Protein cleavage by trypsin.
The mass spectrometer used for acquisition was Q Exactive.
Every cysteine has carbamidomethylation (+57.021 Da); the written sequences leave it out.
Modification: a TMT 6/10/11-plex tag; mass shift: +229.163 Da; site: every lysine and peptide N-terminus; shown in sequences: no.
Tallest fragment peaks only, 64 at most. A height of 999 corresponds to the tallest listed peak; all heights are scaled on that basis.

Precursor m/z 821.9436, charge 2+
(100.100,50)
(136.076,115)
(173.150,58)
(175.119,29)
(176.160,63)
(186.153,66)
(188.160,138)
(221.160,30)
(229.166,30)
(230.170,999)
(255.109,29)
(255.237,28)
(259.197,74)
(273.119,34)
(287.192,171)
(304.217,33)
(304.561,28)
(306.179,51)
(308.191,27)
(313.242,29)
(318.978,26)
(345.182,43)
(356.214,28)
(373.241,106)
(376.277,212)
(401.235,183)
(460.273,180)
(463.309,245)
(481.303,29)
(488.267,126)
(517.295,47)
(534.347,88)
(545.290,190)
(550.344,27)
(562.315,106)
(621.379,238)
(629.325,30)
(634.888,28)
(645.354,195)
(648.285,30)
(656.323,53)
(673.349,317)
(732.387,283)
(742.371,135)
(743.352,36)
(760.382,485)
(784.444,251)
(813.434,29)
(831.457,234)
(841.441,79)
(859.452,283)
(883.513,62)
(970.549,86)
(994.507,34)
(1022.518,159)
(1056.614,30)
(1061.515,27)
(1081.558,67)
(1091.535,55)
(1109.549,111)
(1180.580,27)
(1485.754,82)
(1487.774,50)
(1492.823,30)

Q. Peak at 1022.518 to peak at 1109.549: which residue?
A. gap=87.031; residue=serine (S); residue mass=87.032

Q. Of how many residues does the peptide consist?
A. Residue count: 12.

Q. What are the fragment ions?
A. 136.076 Imm-Y, 230.170 tag ion, 255.109 int(SGQ-H2O), 259.197 a1, 273.119 int(SGQ), 287.192 b1, 373.241 a2, 376.277 y1, 401.235 b2, 460.273 a3, 463.309 y2, 488.267 b3, 517.295 a4, 534.347 y3, 545.290 b4, 621.379 y4, 645.354 a5, 656.323 b5-NH3, 673.349 b5, 732.387 a6, 742.371 b6-H2O, 743.352 b6-NH3, 760.382 b6, 784.444 y5, 813.434 prec-NH3++, 831.457 a7, 841.441 b7-H2O, 859.452 b7, 883.513 y6, 970.549 y7, 1022.518 b8, 1081.558 a9, 1091.535 b9-H2O, 1109.549 b9, 1180.580 b10

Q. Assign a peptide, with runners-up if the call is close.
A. {"GNSGQSVYSASK": 0.99}

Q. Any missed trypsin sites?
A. No missed sites.